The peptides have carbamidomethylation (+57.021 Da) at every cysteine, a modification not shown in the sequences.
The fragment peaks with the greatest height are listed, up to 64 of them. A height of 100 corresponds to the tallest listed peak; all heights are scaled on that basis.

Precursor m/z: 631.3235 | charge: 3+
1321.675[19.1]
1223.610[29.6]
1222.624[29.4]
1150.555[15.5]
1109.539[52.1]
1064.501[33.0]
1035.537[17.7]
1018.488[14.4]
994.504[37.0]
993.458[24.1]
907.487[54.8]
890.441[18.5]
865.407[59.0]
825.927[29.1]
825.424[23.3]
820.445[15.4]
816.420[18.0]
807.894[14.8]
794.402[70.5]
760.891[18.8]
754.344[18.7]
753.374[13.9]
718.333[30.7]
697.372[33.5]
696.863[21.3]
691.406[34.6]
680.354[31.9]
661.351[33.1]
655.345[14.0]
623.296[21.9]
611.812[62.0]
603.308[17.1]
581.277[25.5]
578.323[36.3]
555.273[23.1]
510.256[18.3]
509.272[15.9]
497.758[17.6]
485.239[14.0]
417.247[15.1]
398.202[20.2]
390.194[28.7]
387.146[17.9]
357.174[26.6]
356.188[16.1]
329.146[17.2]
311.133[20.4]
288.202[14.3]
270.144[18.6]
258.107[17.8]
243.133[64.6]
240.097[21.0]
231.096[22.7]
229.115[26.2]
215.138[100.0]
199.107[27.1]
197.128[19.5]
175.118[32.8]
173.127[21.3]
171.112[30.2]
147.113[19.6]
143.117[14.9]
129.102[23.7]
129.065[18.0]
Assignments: 143.12 -> internal AV-CO; 171.11 -> internal AV; 175.12 -> y1; 215.14 -> a2; 229.12 -> internal LD; 240.10 -> internal EQ-H2O; 243.13 -> b2; 258.11 -> internal EQ; 311.13 -> internal EQA-H2O; 329.15 -> internal EQA; 497.76 -> y9^2; 555.27 -> y10^2; 578.32 -> y5; 603.31 -> y11-NH3^2; 611.81 -> y11^2; 661.35 -> y12^2; 691.41 -> y6; 696.86 -> y13^2; 760.89 -> y14^2; 816.42 -> y15-H2O^2; 820.45 -> y7; 825.42 -> y15^2; 825.93 -> y15^2 isotope; 890.44 -> y8-NH3; 907.49 -> y8; 994.50 -> y9; 1109.54 -> y10; 1222.62 -> y11; 1321.68 -> y12
Candidates, best first: {"LEEQAVLDSSELSSTKR": "99%"}
Precursor error: -2.5 ppm
Intensity explained: 52%
Bonds covered: 12 of 16
Observed mass: 1890.949 Da
Order not fixed by the main ion series: L1-E2, S13-K16

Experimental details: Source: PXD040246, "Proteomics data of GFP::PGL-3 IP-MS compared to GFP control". The sample under study is from Caenorhabditis elegans. Sample conditions: material: embryos; treatment: heat stress (26 °C); extract: GFP-Trap immunoprecipitation. Digested with trypsin. Measured on Orbitrap Exploris 480 (HCD).